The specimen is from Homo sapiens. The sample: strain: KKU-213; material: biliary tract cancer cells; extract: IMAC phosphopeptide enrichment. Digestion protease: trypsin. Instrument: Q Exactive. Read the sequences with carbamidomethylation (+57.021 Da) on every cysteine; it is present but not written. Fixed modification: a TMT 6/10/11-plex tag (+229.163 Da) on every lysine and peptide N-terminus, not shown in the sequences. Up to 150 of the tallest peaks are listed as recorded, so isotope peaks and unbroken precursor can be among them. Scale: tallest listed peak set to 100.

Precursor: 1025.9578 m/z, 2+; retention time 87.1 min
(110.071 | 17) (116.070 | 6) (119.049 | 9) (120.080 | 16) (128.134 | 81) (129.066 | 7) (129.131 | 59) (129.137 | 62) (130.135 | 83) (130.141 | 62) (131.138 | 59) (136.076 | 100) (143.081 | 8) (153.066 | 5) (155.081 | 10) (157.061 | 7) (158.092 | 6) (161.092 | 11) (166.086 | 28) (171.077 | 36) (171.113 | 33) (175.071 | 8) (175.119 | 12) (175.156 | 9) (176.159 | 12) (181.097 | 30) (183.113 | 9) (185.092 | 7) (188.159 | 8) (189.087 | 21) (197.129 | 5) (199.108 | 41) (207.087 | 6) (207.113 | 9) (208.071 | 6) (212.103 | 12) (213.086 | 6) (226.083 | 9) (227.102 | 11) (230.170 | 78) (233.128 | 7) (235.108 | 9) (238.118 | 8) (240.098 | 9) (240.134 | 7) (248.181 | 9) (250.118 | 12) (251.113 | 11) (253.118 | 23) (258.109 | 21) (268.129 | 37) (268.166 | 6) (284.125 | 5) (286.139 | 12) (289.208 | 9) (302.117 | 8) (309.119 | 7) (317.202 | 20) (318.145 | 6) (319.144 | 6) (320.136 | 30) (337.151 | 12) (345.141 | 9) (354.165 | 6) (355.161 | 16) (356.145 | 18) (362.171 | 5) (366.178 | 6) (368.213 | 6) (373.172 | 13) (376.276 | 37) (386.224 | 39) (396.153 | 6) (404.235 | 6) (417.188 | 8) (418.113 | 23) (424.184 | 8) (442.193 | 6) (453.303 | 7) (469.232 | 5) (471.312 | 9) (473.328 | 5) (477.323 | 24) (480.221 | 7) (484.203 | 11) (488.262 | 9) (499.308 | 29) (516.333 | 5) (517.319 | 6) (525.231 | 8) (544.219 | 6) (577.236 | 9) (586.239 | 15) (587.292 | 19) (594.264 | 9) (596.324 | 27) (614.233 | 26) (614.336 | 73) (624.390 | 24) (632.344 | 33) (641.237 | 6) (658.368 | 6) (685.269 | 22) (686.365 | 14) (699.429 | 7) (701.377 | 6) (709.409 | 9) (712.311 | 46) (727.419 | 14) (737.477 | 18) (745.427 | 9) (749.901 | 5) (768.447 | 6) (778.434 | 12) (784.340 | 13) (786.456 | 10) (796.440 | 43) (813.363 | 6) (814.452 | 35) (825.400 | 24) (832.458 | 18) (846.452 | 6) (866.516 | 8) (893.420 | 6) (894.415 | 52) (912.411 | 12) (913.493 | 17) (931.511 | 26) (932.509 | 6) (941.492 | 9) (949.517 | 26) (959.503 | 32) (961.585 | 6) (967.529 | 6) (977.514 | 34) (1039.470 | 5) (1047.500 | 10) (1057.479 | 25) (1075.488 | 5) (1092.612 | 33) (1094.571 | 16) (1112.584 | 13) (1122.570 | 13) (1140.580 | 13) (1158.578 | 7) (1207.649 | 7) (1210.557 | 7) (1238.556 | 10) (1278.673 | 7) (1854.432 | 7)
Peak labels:
y1 166.09
y2 253.12
y3 354.17
y8 813.36
b1 317.20
b2 484.20
b4 712.31
b5 825.40
b7 1075.49
b8 1238.56
y2-H2O 235.11
b2-H3PO4 386.22
b3-H3PO4 499.31
b4-H3PO4 614.34
b5-H3PO4 727.42
b6-H3PO4 814.45
b6-H2O 894.42
b7-H3PO4 977.51
b7-H2O 1057.48
b8-H3PO4 1140.58
a1 289.21
a7 1047.50
a8 1210.56
PTS-H2O internal 268.13
PTS internal 286.14
YPT internal 362.17
PTSS internal 373.17
YYP internal 424.18
YYPT internal 525.23
immonium F 120.08
immonium Y 136.08
tag ion 230.17
tag reporter 128.13
tag reporter 129.13
tag reporter 129.14
tag reporter 130.14
tag reporter 130.14
tag reporter 131.14
Matches:
1. SS(ph)LDLSYYPTSSSTSF, 85%
Mods: phosphorylation on S2 | Formula: C85[13C]4H133N17[15N]O35P | Monoisotopic mass: 2049.9023 Da | Share of listed intensity explained: 46% | Backbone bonds with an ion: 9 of 15 | Source protein: Emerin (EMD, P50402) | Position in protein: 175-190 | Taxon: Homo sapiens | Neutral mass: 2049.901 Da | Specificity: one end was not made by the enzyme